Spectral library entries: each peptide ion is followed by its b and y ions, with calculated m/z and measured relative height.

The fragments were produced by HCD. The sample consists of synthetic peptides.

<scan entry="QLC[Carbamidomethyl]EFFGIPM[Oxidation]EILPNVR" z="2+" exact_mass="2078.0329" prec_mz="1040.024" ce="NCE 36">
<peakList>
  <pt mz="175.119" RelativeIntensity="26" label="y(1)"/>
  <pt mz="242.150" RelativeIntensity="21" label="b(2)"/>
  <pt mz="274.187" RelativeIntensity="8" label="y(2)"/>
  <pt mz="388.230" RelativeIntensity="3" label="y(3)"/>
  <pt mz="402.181" RelativeIntensity="18" label="b(3)"/>
  <pt mz="485.283" RelativeIntensity="100" label="y(4)"/>
  <pt mz="531.223" RelativeIntensity="10" label="b(4)"/>
  <pt mz="542.795" RelativeIntensity="5" label="y(9)^2"/>
  <pt mz="598.367" RelativeIntensity="36" label="y(5)"/>
  <pt mz="678.292" RelativeIntensity="3" label="b(5)"/>
  <pt mz="711.451" RelativeIntensity="26" label="y(6)"/>
  <pt mz="840.494" RelativeIntensity="13" label="y(7)"/>
  <pt mz="882.381" RelativeIntensity="3" label="b(7)"/>
  <pt mz="1084.582" RelativeIntensity="46" label="y(9)"/>
  <pt mz="1254.688" RelativeIntensity="10" label="y(11)"/>
  <pt mz="1401.756" RelativeIntensity="5" label="y(12)"/>
</peakList>
</scan>

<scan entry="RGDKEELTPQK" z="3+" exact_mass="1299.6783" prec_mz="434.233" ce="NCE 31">
<peakList>
  <pt mz="147.113" RelativeIntensity="51" label="y(1)"/>
  <pt mz="214.130" RelativeIntensity="2" label="b(2)"/>
  <pt mz="275.171" RelativeIntensity="10" label="y(2)"/>
  <pt mz="293.651" RelativeIntensity="37" label="b(5)^2"/>
  <pt mz="329.157" RelativeIntensity="44" label="b(3)"/>
  <pt mz="358.172" RelativeIntensity="27" label="b(6)^2"/>
  <pt mz="372.224" RelativeIntensity="100" label="y(3)"/>
  <pt mz="414.714" RelativeIntensity="24" label="b(7)^2"/>
  <pt mz="457.252" RelativeIntensity="41" label="b(4)"/>
  <pt mz="465.238" RelativeIntensity="39" label="b(8)^2"/>
  <pt mz="473.272" RelativeIntensity="41" label="y(4)"/>
  <pt mz="513.764" RelativeIntensity="24" label="b(9)^2"/>
  <pt mz="577.794" RelativeIntensity="15" label="b(10)^2"/>
  <pt mz="586.356" RelativeIntensity="17" label="y(5)"/>
  <pt mz="715.398" RelativeIntensity="17" label="y(6)"/>
  <pt mz="828.421" RelativeIntensity="7" label="b(7)"/>
  <pt mz="844.441" RelativeIntensity="2" label="y(7)"/>
  <pt mz="929.469" RelativeIntensity="17" label="b(8)"/>
</peakList>
</scan>

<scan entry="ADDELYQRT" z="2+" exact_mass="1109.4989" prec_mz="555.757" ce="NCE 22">
<peakList>
  <pt mz="120.066" RelativeIntensity="2" label="y(1)"/>
  <pt mz="187.071" RelativeIntensity="18" label="b(2)"/>
  <pt mz="276.167" RelativeIntensity="19" label="y(2)"/>
  <pt mz="302.098" RelativeIntensity="19" label="b(3)"/>
  <pt mz="404.225" RelativeIntensity="36" label="y(3)"/>
  <pt mz="431.141" RelativeIntensity="28" label="b(4)"/>
  <pt mz="462.725" RelativeIntensity="8" label="y(7)^2"/>
  <pt mz="496.228" RelativeIntensity="18" label="b(8)^2"/>
  <pt mz="520.238" RelativeIntensity="3" label="y(8)^2"/>
  <pt mz="544.225" RelativeIntensity="28" label="b(5)"/>
  <pt mz="567.289" RelativeIntensity="100" label="y(4)"/>
  <pt mz="680.373" RelativeIntensity="43" label="y(5)"/>
  <pt mz="707.288" RelativeIntensity="9" label="b(6)"/>
  <pt mz="809.415" RelativeIntensity="13" label="y(6)"/>
  <pt mz="835.347" RelativeIntensity="4" label="b(7)"/>
  <pt mz="924.442" RelativeIntensity="24" label="y(7)"/>
  <pt mz="991.448" RelativeIntensity="3" label="b(8)"/>
  <pt mz="1039.469" RelativeIntensity="4" label="y(8)"/>
</peakList>
</scan>

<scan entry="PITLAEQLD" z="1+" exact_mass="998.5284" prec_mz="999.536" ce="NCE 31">
<peakList>
  <pt mz="134.045" RelativeIntensity="3" label="y(1)"/>
  <pt mz="211.144" RelativeIntensity="25" label="b(2)"/>
  <pt mz="247.129" RelativeIntensity="3" label="y(2)"/>
  <pt mz="312.192" RelativeIntensity="100" label="b(3)"/>
  <pt mz="375.187" RelativeIntensity="7" label="y(3)"/>
  <pt mz="425.276" RelativeIntensity="76" label="b(4)"/>
  <pt mz="496.313" RelativeIntensity="45" label="b(5)"/>
  <pt mz="504.230" RelativeIntensity="2" label="y(4)"/>
  <pt mz="575.267" RelativeIntensity="3" label="y(5)"/>
  <pt mz="625.356" RelativeIntensity="40" label="b(6)"/>
  <pt mz="688.351" RelativeIntensity="3" label="y(6)"/>
  <pt mz="753.414" RelativeIntensity="40" label="b(7)"/>
  <pt mz="866.498" RelativeIntensity="15" label="b(8)"/>
</peakList>
</scan>

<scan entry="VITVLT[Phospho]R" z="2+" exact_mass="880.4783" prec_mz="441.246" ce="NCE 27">
<peakList>
  <pt mz="175.119" RelativeIntensity="8" label="y(1)"/>
  <pt mz="213.160" RelativeIntensity="38" label="b(2)"/>
  <pt mz="314.207" RelativeIntensity="6" label="b(3)"/>
  <pt mz="335.170" RelativeIntensity="2" label="y(5)^2"/>
  <pt mz="469.217" RelativeIntensity="5" label="y(3)"/>
  <pt mz="568.285" RelativeIntensity="10" label="y(4)"/>
  <pt mz="669.333" RelativeIntensity="100" label="y(5)"/>
  <pt mz="782.417" RelativeIntensity="8" label="y(6)"/>
</peakList>
</scan>

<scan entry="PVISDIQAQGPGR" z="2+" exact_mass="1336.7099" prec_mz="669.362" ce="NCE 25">
<peakList>
  <pt mz="197.128" RelativeIntensity="80" label="b(2)"/>
  <pt mz="310.213" RelativeIntensity="31" label="b(3)"/>
  <pt mz="329.193" RelativeIntensity="9" label="y(3)"/>
  <pt mz="386.215" RelativeIntensity="29" label="y(4)"/>
  <pt mz="397.245" RelativeIntensity="11" label="b(4)"/>
  <pt mz="512.271" RelativeIntensity="24" label="b(5)"/>
  <pt mz="514.273" RelativeIntensity="15" label="y(5)"/>
  <pt mz="571.302" RelativeIntensity="17" label="y(11)^2"/>
  <pt mz="585.310" RelativeIntensity="28" label="y(6)"/>
  <pt mz="620.836" RelativeIntensity="3" label="y(12)^2"/>
  <pt mz="625.356" RelativeIntensity="13" label="b(6)"/>
  <pt mz="713.369" RelativeIntensity="39" label="y(7)"/>
  <pt mz="753.414" RelativeIntensity="11" label="b(7)"/>
  <pt mz="824.451" RelativeIntensity="8" label="b(8)"/>
  <pt mz="826.453" RelativeIntensity="26" label="y(8)"/>
  <pt mz="941.480" RelativeIntensity="27" label="y(9)"/>
  <pt mz="952.510" RelativeIntensity="12" label="b(9)"/>
  <pt mz="1009.531" RelativeIntensity="2" label="b(10)"/>
  <pt mz="1028.512" RelativeIntensity="92" label="y(10)"/>
  <pt mz="1141.596" RelativeIntensity="100" label="y(11)"/>
  <pt mz="1240.664" RelativeIntensity="10" label="y(12)"/>
</peakList>
</scan>

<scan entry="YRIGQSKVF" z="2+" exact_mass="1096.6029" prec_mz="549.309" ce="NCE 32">
<peakList>
  <pt mz="166.086" RelativeIntensity="9" label="y(1)"/>
  <pt mz="265.155" RelativeIntensity="15" label="y(2)"/>
  <pt mz="320.172" RelativeIntensity="9" label="b(2)"/>
  <pt mz="393.250" RelativeIntensity="2" label="y(3)"/>
  <pt mz="417.235" RelativeIntensity="14" label="b(7)^2"/>
  <pt mz="433.256" RelativeIntensity="3" label="b(3)"/>
  <pt mz="466.769" RelativeIntensity="100" label="b(8)^2"/>
  <pt mz="490.277" RelativeIntensity="4" label="b(4)"/>
  <pt mz="618.336" RelativeIntensity="24" label="b(5)"/>
  <pt mz="705.368" RelativeIntensity="33" label="b(6)"/>
  <pt mz="833.463" RelativeIntensity="38" label="b(7)"/>
  <pt mz="932.531" RelativeIntensity="2" label="b(8)"/>
</peakList>
</scan>

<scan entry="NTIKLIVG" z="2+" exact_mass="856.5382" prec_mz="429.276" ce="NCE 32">
<peakList>
  <pt mz="175.108" RelativeIntensity="70" label="y(2)"/>
  <pt mz="216.098" RelativeIntensity="41" label="b(2)"/>
  <pt mz="288.192" RelativeIntensity="4" label="y(3)"/>
  <pt mz="329.182" RelativeIntensity="25" label="b(3)"/>
  <pt mz="457.277" RelativeIntensity="16" label="b(4)"/>
  <pt mz="529.371" RelativeIntensity="19" label="y(5)"/>
  <pt mz="570.361" RelativeIntensity="100" label="b(5)"/>
  <pt mz="642.455" RelativeIntensity="12" label="y(6)"/>
  <pt mz="683.445" RelativeIntensity="52" label="b(6)"/>
</peakList>
</scan>